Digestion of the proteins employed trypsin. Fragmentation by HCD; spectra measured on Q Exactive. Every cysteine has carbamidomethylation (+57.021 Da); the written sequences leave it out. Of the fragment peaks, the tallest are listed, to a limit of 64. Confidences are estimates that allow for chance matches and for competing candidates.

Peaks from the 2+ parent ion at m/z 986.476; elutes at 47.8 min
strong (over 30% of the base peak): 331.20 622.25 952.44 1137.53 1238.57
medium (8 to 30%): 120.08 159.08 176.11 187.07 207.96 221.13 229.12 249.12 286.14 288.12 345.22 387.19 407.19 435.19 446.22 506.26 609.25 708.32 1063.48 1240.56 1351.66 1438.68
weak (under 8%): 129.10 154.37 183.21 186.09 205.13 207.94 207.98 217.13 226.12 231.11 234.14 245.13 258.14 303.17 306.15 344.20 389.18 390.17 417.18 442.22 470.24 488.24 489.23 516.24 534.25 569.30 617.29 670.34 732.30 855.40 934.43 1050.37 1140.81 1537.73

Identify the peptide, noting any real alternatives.
1. FTGEVSLTGQPFVM(+31.99)DPSK [good]

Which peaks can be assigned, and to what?
imm(F) 120.08 | y1-H2O 129.10 | int(TG) 159.08 | int(GE) 187.07 | int(PF-CO) 217.13 | a2 221.13 | int(QP) 226.12 | int(EV) 229.12 | b2-H2O 231.11 | y2 234.14 | int(PF) 245.13 | b2 249.12 | int(GEV) 286.14 | b3 306.15 | y3 331.20 | int(PFV) 344.20 | int(TGEV) 387.19 | a4 407.19 | b4-H2O 417.18 | b4 435.19 | y4 446.22 | a5 506.26 | b5-H2O 516.24 | b5 534.25 | y5 609.25 | int(PFVM(+31.99)D) 622.25 | y6 708.32 | y7 855.40 | y8-H2O 934.43 | y8 952.44 | y9-NH3 1063.48 | y10 1137.53 | y11 1238.57 | y12 1351.66 | y13 1438.68 | y14 1537.73

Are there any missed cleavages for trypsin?
Zero missed sites.

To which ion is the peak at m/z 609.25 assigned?
What appears at m/z 609.25 is y5, namely the last 5 residues (MDPSK), charge 1+.

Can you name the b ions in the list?
b2, b3, b4 and b5.